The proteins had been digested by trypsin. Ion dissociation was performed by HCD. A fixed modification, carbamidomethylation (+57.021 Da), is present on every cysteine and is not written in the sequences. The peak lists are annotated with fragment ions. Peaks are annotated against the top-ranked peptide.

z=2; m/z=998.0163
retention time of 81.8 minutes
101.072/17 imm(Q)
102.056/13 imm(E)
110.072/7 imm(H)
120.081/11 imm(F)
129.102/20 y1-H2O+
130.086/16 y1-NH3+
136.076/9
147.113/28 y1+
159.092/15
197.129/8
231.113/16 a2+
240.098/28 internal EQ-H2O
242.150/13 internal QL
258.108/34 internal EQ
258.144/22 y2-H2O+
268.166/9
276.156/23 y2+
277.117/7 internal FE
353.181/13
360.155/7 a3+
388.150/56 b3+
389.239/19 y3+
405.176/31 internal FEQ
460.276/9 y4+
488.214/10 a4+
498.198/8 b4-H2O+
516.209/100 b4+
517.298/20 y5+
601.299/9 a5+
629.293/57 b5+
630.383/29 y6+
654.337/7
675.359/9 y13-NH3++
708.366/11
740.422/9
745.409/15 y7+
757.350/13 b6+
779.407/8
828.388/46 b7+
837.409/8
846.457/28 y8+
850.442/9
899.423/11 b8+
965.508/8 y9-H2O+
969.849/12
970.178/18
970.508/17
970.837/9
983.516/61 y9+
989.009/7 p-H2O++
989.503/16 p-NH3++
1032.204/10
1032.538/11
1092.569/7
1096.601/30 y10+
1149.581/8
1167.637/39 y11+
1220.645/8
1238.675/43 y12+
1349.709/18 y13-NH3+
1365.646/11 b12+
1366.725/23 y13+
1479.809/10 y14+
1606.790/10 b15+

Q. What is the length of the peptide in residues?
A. A total of 18 residues.

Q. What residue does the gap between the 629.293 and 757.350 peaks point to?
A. With a residue mass of 128.059, glutamine (Q) matches the gap of 128.057.

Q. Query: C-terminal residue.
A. Lysine, written K.

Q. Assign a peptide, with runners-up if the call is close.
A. [Gln->pyro-Glu]-QFEQLQAAIHTDLGALEK (prob. 0.99)

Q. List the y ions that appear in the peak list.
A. y1, y2, y3, y4, y5, y6, y7, y8, y9, y10, y11, y12, y13 and y14.

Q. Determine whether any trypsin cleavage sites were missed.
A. No site was missed.

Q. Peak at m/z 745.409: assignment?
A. m/z 745.409 is due to y7+, that is, the last 7 residues (DLGALEK), charge 1+.

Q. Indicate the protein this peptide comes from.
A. MLV-related proviral Env polyprotein (P10404, Mus musculus), residues 475 to 492; it is shared, with other genes numbering 6.